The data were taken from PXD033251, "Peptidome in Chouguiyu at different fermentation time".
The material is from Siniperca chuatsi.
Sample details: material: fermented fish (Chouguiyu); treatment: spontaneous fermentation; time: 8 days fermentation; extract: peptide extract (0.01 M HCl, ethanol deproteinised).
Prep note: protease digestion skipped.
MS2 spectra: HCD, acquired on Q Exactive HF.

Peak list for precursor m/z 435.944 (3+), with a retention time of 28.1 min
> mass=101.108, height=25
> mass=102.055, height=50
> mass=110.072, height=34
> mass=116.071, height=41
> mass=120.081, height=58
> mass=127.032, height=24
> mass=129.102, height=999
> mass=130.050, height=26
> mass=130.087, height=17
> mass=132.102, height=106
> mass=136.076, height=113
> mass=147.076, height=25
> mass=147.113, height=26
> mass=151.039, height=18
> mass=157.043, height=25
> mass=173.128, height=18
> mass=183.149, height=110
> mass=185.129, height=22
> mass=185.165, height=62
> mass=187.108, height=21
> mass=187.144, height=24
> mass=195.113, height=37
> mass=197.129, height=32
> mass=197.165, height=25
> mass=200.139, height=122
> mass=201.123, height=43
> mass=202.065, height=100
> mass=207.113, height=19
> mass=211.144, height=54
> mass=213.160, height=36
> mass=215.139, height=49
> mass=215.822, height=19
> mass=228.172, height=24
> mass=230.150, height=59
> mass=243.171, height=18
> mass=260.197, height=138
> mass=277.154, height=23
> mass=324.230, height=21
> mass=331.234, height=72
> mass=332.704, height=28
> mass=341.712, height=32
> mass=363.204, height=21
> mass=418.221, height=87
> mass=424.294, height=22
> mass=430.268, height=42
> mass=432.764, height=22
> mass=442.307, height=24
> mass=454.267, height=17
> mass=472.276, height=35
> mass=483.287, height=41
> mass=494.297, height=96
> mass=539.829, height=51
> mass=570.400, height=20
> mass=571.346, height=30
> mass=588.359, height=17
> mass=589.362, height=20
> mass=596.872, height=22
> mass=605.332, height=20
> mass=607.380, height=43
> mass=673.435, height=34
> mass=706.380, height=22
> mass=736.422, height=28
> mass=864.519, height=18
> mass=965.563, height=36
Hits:
- KVLTKEIYAKL, 0.99
Mods: none
Formula: C62H108N14O16
Monoisotopic mass: 1304.8068 Da
Explained intensity: 32%
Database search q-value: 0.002
Source protein: creatine kinase (C7ASM1)
Residues: 32-42
Neutral mass: 1304.810 Da
Order not shown by the fragments: none
Explained peaks:
y2 260.197
Y immonium 136.076
y1 132.102
y4 494.297
y3 331.234
b2-NH3 211.144
y9++ 539.829
E immonium 102.055
y5 607.380
precursor-NH3+++ 430.268
y8++ 483.287
y8 965.563
internal LTKE 472.276
b6-NH3++ 341.712
y6 736.422
a1 101.108
b2 228.172
y7++ 432.764
b4-H2O 424.294
internal YAK 363.204
b3-NH3 324.230
y10++ 589.362
b5 570.400
y7 864.519
y2-NH3 243.171